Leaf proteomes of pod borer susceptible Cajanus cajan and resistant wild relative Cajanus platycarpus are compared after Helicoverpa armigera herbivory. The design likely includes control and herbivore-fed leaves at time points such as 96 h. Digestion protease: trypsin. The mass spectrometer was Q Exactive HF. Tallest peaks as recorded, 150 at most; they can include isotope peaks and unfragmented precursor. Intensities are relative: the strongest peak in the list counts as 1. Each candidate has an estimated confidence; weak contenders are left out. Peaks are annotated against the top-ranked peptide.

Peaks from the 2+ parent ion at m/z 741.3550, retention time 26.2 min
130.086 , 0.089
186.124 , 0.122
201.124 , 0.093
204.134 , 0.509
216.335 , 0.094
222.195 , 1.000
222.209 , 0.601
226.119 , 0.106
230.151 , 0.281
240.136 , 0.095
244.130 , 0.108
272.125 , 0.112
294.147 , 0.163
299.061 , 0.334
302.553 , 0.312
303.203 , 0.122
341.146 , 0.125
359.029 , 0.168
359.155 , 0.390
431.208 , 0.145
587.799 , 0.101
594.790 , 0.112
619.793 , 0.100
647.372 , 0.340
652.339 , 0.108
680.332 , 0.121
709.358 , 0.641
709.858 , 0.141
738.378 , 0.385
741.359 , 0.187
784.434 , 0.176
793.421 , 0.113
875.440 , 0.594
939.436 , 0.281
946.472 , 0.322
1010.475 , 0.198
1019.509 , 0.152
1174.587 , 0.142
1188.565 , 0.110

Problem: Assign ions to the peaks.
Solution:
y_2 +M(+15.99)K 294.15
y_3 +H 431.21
y_7 939.44
y_8 +A 1010.48
y_10(2+) +DL 619.79
b_2 +DK 244.13
b_3 +D 359.16
b_6 +LAH 680.33
b_7 +I 793.42
b_10 +EEH 1188.57
b_10(2+) 594.79
y_1-NH3 130.09
y_2-CH4SO 230.15
y_6-CH4SO 738.38
y_7-CH4SO 875.44
y_8-CH4SO 946.47
y_10-CH4SO 1174.59
y_10-CH4SO(2+) 587.80
b_2-H2O 226.12
b_3-H2O 341.15
a_6 652.34
parent-CH4SO(2+) 709.36
parent(2+) 741.36
parent-CH4SO(2+) iso1 709.86

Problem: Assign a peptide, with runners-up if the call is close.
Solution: DKDLAHIEEHM(+15.99)K
Reliability: confident, 99%
Not ruled out: n/a